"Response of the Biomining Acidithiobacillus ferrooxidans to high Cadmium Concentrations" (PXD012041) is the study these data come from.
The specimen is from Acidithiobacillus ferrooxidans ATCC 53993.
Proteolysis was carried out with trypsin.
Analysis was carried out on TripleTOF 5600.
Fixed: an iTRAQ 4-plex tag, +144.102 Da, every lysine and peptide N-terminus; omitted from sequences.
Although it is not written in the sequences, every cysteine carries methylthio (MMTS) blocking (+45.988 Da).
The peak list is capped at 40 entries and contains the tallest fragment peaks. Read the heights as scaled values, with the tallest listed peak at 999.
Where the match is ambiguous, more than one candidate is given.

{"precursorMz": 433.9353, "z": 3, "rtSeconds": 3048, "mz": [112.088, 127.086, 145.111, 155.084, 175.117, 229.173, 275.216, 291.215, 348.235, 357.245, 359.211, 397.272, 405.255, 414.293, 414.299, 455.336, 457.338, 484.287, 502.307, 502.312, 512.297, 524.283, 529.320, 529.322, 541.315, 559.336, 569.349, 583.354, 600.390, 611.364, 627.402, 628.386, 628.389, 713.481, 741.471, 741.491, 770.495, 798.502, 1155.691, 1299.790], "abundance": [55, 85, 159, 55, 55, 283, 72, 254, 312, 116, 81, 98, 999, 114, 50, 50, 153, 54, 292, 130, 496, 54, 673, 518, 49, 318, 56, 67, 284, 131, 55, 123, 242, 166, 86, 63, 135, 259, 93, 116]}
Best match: IRDVIGPGGK, 99%
Modifications: only the fixed ones; Calculated mass: 1298.7914 Da; Error: -5.6 ppm; Intensity explained: 64%; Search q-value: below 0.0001; Source protein: Polyribonucleotide nucleotidyltransferase (pnp, B5EMD4); Neutral mass: 1298.784 Da
What each peak is:
ion	m/z
y1	291.215
y2	348.235
y3	405.255
y4	502.312
y5	559.336
b2	414.293
b3	529.322
b4	628.389
b5	741.471
b6	798.502
b2-NH3	397.272
b3-NH3	512.297
b4-NH3	611.364
a4	600.390
a5	713.481
a6	770.495
parent	1299.790
int RDVI	484.287
imm R-NH3	112.088